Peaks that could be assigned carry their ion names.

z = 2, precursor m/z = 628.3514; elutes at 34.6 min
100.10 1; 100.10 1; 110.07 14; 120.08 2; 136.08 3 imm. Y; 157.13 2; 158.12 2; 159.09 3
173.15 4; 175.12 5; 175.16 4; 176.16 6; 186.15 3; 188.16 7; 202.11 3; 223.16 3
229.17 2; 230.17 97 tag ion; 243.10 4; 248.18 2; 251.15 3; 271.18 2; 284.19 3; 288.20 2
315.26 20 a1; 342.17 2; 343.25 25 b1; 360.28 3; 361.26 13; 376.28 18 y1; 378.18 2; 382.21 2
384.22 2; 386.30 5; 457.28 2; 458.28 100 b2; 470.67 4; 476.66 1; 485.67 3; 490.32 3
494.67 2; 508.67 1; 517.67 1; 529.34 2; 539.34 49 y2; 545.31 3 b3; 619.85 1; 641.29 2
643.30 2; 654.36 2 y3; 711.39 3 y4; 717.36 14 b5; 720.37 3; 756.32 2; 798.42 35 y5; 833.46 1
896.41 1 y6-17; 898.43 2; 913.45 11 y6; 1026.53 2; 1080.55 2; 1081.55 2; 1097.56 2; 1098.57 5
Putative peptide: (+229.16)-LN(+0.98)SGDYK(+229.16)
Conf.: 0.99
Elemental formula: C50[13C]8H92N10[15N]2O18; Taxon: Mus musculus; Observed mass: 1254.688 Da; Residues whose order the peaks leave open: none

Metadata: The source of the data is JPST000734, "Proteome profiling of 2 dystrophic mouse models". The sample was sourced from Mus musculus. Recorded for this sample: strain: C57BL/6 background; material: tibialis anterior muscle; health: mixed: healthy and Duchenne muscular dystrophy models; multiplexed genotypes: wild type, mdx, mdx52 (3 mice each); fraction: IEF fraction 14. Enzymatic digestion was performed using trypsin. Fragmentation by HCD; spectra measured on Q Exactive.